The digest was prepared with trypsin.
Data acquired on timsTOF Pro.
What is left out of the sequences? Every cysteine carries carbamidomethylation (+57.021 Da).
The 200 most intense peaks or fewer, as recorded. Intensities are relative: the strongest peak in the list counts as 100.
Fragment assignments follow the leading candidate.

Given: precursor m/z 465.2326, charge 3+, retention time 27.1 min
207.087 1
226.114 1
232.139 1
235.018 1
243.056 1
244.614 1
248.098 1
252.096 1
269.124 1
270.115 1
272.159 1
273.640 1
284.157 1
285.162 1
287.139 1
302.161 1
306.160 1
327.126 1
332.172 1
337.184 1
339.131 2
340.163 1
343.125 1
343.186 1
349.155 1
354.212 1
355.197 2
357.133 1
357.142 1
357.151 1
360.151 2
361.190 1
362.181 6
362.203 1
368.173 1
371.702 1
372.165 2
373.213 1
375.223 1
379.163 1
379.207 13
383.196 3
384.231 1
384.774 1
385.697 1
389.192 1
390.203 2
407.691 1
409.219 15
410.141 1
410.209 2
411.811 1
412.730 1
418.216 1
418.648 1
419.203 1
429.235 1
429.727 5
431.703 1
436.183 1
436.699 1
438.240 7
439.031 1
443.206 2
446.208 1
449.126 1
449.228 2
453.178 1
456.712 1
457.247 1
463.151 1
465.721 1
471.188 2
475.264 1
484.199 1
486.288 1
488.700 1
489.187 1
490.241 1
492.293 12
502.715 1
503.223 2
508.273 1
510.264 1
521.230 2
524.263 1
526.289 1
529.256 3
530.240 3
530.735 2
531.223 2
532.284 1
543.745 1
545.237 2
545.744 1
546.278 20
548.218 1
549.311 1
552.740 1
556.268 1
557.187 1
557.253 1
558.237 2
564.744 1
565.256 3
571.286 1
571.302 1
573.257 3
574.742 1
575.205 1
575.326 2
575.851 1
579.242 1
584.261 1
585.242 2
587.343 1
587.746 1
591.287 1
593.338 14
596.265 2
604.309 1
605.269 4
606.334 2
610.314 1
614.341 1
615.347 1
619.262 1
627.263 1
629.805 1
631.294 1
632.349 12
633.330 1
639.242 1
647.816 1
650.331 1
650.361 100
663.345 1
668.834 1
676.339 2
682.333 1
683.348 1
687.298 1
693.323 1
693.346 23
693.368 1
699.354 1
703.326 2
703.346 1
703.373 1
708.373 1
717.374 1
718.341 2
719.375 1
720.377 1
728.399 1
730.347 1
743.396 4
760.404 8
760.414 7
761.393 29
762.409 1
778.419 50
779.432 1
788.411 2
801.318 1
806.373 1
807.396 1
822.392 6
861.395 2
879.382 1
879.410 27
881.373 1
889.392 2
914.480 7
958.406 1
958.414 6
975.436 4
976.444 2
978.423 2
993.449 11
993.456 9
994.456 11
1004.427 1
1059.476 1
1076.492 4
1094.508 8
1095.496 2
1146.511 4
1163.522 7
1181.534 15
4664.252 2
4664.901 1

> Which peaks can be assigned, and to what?
273.640 (y4++), 360.151 (int(STNG)), 372.165 (int(FHS)), 409.219 (y3), 529.256 (y4-NH3), 546.278 (y4), 647.816 (y11++), 693.346 (y5), 822.392 (y6), 861.395 (y7-H2O), 879.410 (y7), 975.436 (y8-H2O), 976.444 (y8-H2O isotope), 993.456 (y8), 994.456 (y8 isotope), 1076.492 (y9-H2O), 1094.508 (y9), 1163.522 (y10-H2O), 1181.534 (y10)

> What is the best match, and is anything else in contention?
VLSTNGEFHSFR
Probability correct: 99%

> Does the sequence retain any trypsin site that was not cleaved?
None were missed.